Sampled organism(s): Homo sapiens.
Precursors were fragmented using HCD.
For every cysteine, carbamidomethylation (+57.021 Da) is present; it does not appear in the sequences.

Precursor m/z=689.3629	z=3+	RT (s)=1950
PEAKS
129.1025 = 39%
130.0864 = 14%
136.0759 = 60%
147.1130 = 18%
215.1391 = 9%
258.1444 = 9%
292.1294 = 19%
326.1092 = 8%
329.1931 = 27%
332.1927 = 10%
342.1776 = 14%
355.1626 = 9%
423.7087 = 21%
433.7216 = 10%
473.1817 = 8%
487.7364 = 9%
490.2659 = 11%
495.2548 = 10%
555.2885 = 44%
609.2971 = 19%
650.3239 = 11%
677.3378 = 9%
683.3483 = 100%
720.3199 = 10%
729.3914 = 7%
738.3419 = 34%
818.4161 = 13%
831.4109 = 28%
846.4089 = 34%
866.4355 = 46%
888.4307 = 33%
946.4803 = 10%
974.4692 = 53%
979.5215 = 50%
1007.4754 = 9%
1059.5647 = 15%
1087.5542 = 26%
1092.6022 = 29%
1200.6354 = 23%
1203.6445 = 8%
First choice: RATPEQYQILKENYGQK
Certainty: secure, 99%
Precursor error: +3.7 ppm
Explained intensity: 86%
From protein: Farnesyl pyrophosphate synthase (FDPS, P14324)
Taxon: Homo sapiens
Precursor neutral mass: 2065.067 Da
Stretches of unproven order: R1-T3, P4-E5, G15-Q16
Peaks accounted for: 129.1025 -> y1-H2O+, 130.0864 -> y1-NH3+, 136.0759 -> imm Y, 147.1130 -> y1+, 258.1444 -> y2-NH3+, 292.1294 -> internal QY, 329.1931 -> b3+, 332.1927 -> y3+, 342.1776 -> b6++, 355.1626 -> internal PEQ, 423.7087 -> b7++, 433.7216 -> y7++, 487.7364 -> b8++, 490.2659 -> y8++, 495.2548 -> y4+, 555.2885 -> b5+, 609.2971 -> y5+, 683.3483 -> b6+, 729.3914 -> b12++, 738.3419 -> y6+, 818.4161 -> a7+, 846.4089 -> b7+, 866.4355 -> y7+, 946.4803 -> y16-H2O++, 974.4692 -> b8+, 979.5215 -> y8+, 1059.5647 -> a9+, 1087.5542 -> b9+, 1092.6022 -> y9+, 1200.6354 -> b10+, 1203.6445 -> y10-NH3+